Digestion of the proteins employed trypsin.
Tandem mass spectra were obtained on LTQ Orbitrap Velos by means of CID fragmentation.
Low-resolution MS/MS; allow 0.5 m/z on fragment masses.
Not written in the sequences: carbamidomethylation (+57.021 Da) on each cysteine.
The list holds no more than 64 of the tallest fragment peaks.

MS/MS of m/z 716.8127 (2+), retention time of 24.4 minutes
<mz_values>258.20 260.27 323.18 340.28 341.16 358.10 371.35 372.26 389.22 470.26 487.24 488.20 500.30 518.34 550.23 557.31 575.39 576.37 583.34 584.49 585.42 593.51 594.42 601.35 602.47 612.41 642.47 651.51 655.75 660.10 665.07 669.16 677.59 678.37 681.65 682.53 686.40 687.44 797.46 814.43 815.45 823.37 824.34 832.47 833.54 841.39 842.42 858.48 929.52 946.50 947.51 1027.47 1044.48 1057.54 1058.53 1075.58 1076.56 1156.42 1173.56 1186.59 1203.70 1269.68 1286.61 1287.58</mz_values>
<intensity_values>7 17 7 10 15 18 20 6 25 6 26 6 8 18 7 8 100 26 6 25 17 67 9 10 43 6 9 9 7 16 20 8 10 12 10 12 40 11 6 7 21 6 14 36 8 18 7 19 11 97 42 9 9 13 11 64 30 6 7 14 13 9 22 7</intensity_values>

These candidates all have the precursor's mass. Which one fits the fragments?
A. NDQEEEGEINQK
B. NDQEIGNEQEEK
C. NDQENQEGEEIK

It's C: NDQENQEGEEIK. Ion matches (b and y): 10 for A, 9 for B and 17 for C.

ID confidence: 99%
Assigned peaks:
260.27	y2
389.22	y3
518.34	y4
575.39	y5
832.47	y7
946.50	y8
1075.58	y9
1203.70	y10
602.47	y10^2+
660.10	y11^2+
358.10	b3
487.24	b4
601.35	b5
858.48	b7
1044.48	b9
1173.56	b10
1286.61	b11
371.35	y3-H2O
500.30	y4-H2O
557.31	y5-H2O
814.43	y7-H2O
815.45	y7-NH3
929.52	y8-NH3
1057.54	y9-H2O
1186.59	y10-NH3
593.51	y10-H2O^2+
340.28	b3-H2O
341.16	b3-NH3
470.26	b4-NH3
583.34	b5-H2O
841.39	b7-NH3
1027.47	b9-NH3
1156.42	b10-NH3
488.20	b4 13C
576.37	y5 13C
833.54	y7 13C
842.42	b7-NH3 13C
947.51	y8 13C
1076.56	y9 13C
1287.58	b11 13C